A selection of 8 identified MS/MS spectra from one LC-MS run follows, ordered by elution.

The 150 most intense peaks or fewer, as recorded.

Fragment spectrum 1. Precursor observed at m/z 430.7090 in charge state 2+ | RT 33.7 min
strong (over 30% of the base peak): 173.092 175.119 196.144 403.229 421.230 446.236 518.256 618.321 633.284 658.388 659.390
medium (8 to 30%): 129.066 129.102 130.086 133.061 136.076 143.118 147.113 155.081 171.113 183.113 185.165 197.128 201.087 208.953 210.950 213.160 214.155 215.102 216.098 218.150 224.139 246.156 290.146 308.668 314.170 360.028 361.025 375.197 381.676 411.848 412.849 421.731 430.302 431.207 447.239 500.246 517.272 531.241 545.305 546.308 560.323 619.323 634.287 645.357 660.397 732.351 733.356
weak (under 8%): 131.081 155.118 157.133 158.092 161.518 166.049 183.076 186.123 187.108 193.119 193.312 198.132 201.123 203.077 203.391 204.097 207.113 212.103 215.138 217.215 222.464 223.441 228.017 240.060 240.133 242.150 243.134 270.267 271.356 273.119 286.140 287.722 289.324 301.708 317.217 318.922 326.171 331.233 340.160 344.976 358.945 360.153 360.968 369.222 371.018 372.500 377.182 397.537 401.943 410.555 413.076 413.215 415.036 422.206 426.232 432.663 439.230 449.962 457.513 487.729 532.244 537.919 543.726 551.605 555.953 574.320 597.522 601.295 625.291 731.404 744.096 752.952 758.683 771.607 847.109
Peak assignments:
m/z 129.066: b2
m/z 158.092: y1-NH3
m/z 175.119: y1
m/z 273.119: y2-NH3
m/z 286.140: internal-AVD
m/z 290.146: y2
m/z 403.229: y3
m/z 500.246: y4-H2O
m/z 518.256: y4
m/z 633.284: y5
m/z 634.287: y5 13C
m/z 732.351: y6
m/z 733.356: y6 13C
Proposed sequence: GAVDDLDR
Probability correct: 0.99

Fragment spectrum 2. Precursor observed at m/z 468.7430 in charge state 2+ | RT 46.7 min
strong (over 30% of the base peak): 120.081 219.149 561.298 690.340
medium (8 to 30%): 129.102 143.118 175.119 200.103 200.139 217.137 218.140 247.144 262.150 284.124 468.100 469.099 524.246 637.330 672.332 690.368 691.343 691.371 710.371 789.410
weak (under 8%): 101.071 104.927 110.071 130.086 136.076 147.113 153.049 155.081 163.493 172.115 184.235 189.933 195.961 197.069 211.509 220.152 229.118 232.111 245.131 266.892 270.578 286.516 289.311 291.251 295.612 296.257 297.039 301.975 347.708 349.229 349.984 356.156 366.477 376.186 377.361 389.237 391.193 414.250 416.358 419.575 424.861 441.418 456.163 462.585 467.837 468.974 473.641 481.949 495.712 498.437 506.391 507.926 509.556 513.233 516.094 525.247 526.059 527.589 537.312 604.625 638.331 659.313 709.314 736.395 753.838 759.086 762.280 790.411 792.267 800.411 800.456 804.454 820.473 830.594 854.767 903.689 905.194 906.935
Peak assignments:
m/z 120.081: Imm-F
m/z 175.119: y1
m/z 219.149: a2
m/z 220.152: a2 13C
m/z 229.118: internal-VE
m/z 247.144: b2
m/z 262.150: y2
m/z 376.186: b3
m/z 391.193: y3
m/z 561.298: y5
m/z 672.332: y6-H2O
m/z 690.340: y6
m/z 691.343: y6 13C
m/z 789.410: y7
m/z 790.411: y7 13C
Proposed sequence: FVEGLESR
Probability correct: 0.99

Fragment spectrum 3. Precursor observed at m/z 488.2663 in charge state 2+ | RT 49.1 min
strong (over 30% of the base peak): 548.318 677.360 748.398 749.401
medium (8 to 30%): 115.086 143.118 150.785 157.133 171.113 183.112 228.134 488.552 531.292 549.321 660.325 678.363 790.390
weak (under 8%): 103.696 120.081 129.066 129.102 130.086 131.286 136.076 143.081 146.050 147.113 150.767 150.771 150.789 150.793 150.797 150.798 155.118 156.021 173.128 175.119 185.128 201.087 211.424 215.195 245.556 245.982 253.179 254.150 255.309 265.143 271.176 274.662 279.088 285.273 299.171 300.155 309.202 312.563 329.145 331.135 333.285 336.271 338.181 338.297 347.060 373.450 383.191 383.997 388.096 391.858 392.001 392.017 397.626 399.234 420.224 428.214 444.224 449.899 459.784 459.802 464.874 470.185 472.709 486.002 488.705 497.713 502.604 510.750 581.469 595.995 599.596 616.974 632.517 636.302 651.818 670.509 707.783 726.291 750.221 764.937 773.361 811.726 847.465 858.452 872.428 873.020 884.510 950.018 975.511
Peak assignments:
m/z 129.066: b2
m/z 136.076: Imm-Y
m/z 143.118: internal-AV-CO
m/z 171.113: internal-AV
m/z 175.119: y1
m/z 201.087: internal-AE
m/z 228.134: b3
m/z 271.176: a4
m/z 274.662: y4²⁺
m/z 299.171: b4
m/z 300.155: internal-VAE
m/z 338.181: y2
m/z 428.214: b5
m/z 531.292: y4-NH3
m/z 548.318: y4
m/z 549.321: y4 13C
m/z 677.360: y5
m/z 678.363: y5 13C
m/z 748.398: y6
m/z 749.401: y6 13C
m/z 847.465: y7
Proposed sequence: GAVAEPLYR
Probability correct: 0.99

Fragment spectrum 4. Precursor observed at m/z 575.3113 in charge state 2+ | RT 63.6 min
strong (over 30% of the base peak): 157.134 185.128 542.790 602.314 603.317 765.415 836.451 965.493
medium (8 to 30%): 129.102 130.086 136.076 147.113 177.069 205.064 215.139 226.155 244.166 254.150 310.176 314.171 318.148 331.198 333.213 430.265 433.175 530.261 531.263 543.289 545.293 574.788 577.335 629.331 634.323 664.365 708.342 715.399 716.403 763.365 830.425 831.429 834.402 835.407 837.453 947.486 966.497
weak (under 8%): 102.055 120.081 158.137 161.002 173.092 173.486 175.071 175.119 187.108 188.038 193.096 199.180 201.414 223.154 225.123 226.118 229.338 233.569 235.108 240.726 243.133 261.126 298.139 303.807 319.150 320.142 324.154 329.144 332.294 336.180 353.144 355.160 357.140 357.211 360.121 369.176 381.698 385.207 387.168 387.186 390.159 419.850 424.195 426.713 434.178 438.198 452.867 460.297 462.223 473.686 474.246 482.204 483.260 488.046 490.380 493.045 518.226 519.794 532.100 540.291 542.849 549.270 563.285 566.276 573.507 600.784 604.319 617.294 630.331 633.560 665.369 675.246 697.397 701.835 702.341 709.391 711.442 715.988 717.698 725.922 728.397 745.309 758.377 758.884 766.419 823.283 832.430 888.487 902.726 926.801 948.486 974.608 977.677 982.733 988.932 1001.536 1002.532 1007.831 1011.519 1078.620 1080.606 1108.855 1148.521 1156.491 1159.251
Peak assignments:
m/z 102.055: Imm-E
m/z 120.081: Imm-F
m/z 129.102: y1-H2O
m/z 130.086: y1-NH3
m/z 147.113: y1
m/z 157.134: a2
m/z 158.137: a2 13C
m/z 185.128: b2
m/z 226.155: y2-H2O
m/z 244.166: y2
m/z 314.171: b3
m/z 331.198: y3
m/z 357.211: a4
m/z 385.207: b4
m/z 430.265: y4
m/z 474.246: y9-H2O²⁺
m/z 577.335: y5
m/z 664.365: y6
m/z 665.369: y6 13C
m/z 765.415: y7
m/z 766.419: y7 13C
m/z 836.451: y8
m/z 837.453: y8 13C
m/z 947.486: y9-H2O
m/z 948.486: y9-H2O 13C
m/z 965.493: y9
m/z 966.497: y9 13C
Proposed sequence: AIEATSFVSPK
Probability correct: 0.99
Likely also present: DSIAEAGMDIK (2+), giving b4 387.186, y5 563.285, y6 634.323, y7 763.365, y8 834.402

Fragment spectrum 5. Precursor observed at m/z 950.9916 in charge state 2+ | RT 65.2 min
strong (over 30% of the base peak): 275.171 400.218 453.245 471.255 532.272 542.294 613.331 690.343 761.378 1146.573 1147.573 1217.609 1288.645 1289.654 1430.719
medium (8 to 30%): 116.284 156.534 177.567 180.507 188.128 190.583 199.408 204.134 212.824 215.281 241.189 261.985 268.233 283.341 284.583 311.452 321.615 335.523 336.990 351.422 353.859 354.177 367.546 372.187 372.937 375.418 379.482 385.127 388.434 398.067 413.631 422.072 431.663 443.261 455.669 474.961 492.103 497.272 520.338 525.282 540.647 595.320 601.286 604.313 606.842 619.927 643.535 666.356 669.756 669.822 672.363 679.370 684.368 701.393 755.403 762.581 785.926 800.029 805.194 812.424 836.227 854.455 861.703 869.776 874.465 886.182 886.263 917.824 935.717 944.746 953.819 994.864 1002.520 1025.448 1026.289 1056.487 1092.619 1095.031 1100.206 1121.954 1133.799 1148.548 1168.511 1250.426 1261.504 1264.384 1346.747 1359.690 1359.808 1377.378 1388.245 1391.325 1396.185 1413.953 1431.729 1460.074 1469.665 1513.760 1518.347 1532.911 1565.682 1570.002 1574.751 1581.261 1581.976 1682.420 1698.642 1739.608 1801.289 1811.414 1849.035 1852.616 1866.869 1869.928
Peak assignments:
m/z 204.134: y2
m/z 275.171: y3
m/z 354.177: b5-H2O
m/z 372.187: b5
m/z 400.218: internal-SQLA
m/z 443.261: a6
m/z 453.245: b6-H2O
m/z 471.255: b6
m/z 532.272: y5
m/z 542.294: b7
m/z 595.320: b8-H2O
m/z 613.331: b8
m/z 666.356: b9-H2O
m/z 684.368: b9
m/z 690.343: y7
m/z 755.403: b10
m/z 761.378: y8
m/z 812.424: b11
m/z 874.465: y9
m/z 1002.520: y10
m/z 1146.573: y12
m/z 1147.573: y12 13C
m/z 1217.609: y13
m/z 1288.645: y14
m/z 1289.654: y14 13C
m/z 1359.690: y15
m/z 1430.719: y16
m/z 1431.729: y16 13C
Proposed sequence: AAATGVAAAAGSQLASAQEAGK
Probability correct: 0.99

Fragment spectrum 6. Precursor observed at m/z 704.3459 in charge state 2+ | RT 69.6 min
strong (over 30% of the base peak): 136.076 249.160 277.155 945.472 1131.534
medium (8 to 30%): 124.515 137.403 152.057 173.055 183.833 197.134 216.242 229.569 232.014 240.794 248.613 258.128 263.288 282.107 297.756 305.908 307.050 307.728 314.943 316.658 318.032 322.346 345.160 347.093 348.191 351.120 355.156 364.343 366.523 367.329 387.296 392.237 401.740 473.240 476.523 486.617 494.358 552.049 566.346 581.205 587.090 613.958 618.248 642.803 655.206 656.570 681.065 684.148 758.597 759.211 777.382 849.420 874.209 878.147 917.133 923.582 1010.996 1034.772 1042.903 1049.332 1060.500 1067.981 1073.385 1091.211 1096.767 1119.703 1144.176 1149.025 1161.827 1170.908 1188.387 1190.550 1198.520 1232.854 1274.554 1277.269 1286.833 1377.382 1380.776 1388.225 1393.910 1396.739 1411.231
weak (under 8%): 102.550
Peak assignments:
m/z 136.076: Imm-Y
m/z 249.160: a2
m/z 277.155: b2
m/z 348.191: b3
m/z 473.240: y8²⁺
m/z 777.382: y6
m/z 945.472: y8
m/z 1060.500: y9
m/z 1131.534: y10
Proposed sequence: YLADPAMEEQLK
Probability correct: 0.90

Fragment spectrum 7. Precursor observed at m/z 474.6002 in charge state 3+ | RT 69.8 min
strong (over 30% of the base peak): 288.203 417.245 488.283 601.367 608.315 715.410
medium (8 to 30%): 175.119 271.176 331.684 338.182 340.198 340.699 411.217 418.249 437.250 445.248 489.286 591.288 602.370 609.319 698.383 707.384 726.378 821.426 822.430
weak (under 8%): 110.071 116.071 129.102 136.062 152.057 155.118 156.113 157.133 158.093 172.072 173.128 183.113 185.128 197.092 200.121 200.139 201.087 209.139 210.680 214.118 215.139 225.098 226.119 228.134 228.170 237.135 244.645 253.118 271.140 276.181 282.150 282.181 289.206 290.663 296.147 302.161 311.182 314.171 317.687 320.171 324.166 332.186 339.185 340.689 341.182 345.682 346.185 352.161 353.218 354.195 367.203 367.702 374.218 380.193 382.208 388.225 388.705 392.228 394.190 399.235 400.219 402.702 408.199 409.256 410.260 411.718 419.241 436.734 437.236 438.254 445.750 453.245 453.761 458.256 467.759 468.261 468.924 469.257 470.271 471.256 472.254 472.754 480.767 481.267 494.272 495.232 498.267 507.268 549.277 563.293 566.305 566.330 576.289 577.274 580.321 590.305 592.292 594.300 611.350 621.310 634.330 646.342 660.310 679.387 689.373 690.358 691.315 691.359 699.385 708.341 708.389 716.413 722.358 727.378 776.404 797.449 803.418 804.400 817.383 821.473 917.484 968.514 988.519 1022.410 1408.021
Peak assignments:
m/z 110.071: Imm-H
m/z 157.133: internal-LA-CO
m/z 158.093: y1-NH3
m/z 172.072: internal-GN
m/z 173.128: a2
m/z 175.119: y1
m/z 183.113: b2-H2O
m/z 185.128: internal-LA
m/z 200.121: y3-H2O²⁺
m/z 200.139: internal-NL-CO
m/z 201.087: internal-AE
m/z 209.139: internal-HV-CO
m/z 214.118: internal-NV
m/z 225.098: internal-SH
m/z 228.134: internal-NL
m/z 237.135: internal-HV
m/z 244.645: y4²⁺
m/z 271.140: internal-VGN
m/z 271.176: y2-NH3
m/z 288.203: y2
m/z 289.206: y2 13C
m/z 296.147: b6-NH3²⁺
m/z 314.171: internal-LAE
m/z 320.171: b3-H2O
m/z 324.166: internal-SHV
m/z 338.182: b3
m/z 339.185: b3 13C
m/z 345.682: b7-NH3²⁺
m/z 346.185: b7-NH3²⁺ 13C
m/z 354.195: b7²⁺
m/z 399.235: y3-H2O
m/z 400.219: y3-NH3
m/z 402.702: b8-NH3²⁺
m/z 408.199: internal-HVGN
m/z 409.256: a4
m/z 410.260: a4 13C
m/z 411.217: b8²⁺
m/z 411.718: b8²⁺ 13C
m/z 417.245: y3
m/z 418.249: y3 13C
m/z 419.241: b4-H2O
m/z 437.250: b4
m/z 438.254: b4 13C
m/z 467.759: b9²⁺
m/z 468.261: b9²⁺ 13C
m/z 468.924: parent-NH3³⁺
m/z 469.257: parent-NH3³⁺ 13C
m/z 470.271: y4-H2O
m/z 471.256: y4-NH3
m/z 488.283: y4
m/z 489.286: y4 13C
m/z 494.272: b5
m/z 580.321: a6
m/z 590.305: b6-H2O
m/z 591.288: b6-NH3
m/z 592.292: b6-NH3 13C
m/z 601.367: y5
m/z 602.370: y5 13C
m/z 608.315: b6
m/z 609.319: b6 13C
m/z 646.342: y12-NH3²⁺
m/z 679.387: a7
m/z 689.373: b7-H2O
m/z 690.358: b7-NH3
m/z 691.359: b7-NH3 13C
m/z 698.383: y6-NH3
m/z 699.385: y6-NH3 13C
m/z 707.384: b7
m/z 708.389: b7 13C
m/z 715.410: y6
m/z 716.413: y6 13C
m/z 797.449: y7-NH3
m/z 803.418: b8-H2O
m/z 804.400: b8-NH3
m/z 821.426: b8
m/z 822.430: b8 13C
m/z 917.484: b9-NH3
m/z 968.514: y9-NH3
m/z 988.519: b10-NH3
Proposed sequence: LSHVGNVNLAELR
Probability correct: 0.99

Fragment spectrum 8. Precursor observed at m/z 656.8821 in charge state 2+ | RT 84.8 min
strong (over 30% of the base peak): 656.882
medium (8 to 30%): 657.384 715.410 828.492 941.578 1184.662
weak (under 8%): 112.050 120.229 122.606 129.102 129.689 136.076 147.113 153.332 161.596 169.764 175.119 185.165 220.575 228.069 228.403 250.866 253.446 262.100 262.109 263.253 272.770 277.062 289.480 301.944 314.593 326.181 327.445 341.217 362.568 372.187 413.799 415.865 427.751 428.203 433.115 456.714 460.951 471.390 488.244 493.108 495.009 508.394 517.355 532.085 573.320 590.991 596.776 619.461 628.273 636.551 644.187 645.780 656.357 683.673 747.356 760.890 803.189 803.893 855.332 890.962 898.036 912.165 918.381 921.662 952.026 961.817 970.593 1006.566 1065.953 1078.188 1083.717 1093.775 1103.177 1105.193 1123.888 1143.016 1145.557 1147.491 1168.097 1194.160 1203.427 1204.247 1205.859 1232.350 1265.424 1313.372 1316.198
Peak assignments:
m/z 175.119: y1
m/z 372.187: b4
m/z 656.882: parent²⁺
m/z 657.384: parent²⁺ 13C
m/z 715.410: y6
m/z 828.492: y7
m/z 941.578: y8
m/z 1184.662: y11
Proposed sequence: KGADILVQALER
Probability correct: 0.90

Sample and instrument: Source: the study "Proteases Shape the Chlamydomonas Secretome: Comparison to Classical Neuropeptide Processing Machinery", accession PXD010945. The sample was sourced from Chlamydomonas reinhardtii. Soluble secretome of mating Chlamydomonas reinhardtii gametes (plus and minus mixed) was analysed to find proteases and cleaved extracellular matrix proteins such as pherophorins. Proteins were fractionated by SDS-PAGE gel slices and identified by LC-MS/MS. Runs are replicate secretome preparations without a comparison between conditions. Sample conditions: material: soluble secretome of mating gametes; extract: SDS-PAGE gel slice, tryptic digest. Digestion of the proteins employed trypsin. The spectra were recorded on Orbitrap Fusion.